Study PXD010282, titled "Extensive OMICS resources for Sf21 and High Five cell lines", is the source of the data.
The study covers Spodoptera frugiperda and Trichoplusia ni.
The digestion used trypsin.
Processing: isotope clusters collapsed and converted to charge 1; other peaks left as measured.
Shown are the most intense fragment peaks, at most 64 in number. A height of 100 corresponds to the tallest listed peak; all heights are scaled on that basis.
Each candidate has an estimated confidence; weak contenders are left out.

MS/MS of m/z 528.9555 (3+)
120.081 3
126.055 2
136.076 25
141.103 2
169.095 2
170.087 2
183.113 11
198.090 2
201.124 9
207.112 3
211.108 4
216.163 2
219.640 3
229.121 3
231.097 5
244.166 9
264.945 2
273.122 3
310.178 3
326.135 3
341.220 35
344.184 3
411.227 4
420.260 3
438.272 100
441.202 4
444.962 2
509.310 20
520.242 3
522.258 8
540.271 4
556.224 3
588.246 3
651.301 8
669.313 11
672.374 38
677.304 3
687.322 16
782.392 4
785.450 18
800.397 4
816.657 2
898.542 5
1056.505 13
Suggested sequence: EVDLTEILYAPPPK 99%
Chemical formula: C74H117N15O23
Calculated monoisotopic mass: 1583.8447 Da
Cleavages seen: 7 of 13
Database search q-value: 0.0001
Source protein: Transcription initiation factor TFIID subunit 6 (LOC113492730, A0A7E5VCY3)
Protein positions: 109-122
Measured neutral mass: 1583.845 Da
Fragment ions:
- y2, 244.17
- y3, 341.22
- y4, 438.27
- y4^2, 219.64
- y5, 509.31
- y6, 672.37
- y8, 898.54
- b2, 229.12
- b6, 687.32
- y4-H2O, 420.26
- b2-H2O, 211.11
- b3-H2O, 326.14
- b5-H2O, 540.27
- b6-H2O, 669.31
- b7-H2O, 782.39
- a2, 201.12
- int TE, 231.10
- int LTE, 344.18
- Y immonium, 136.08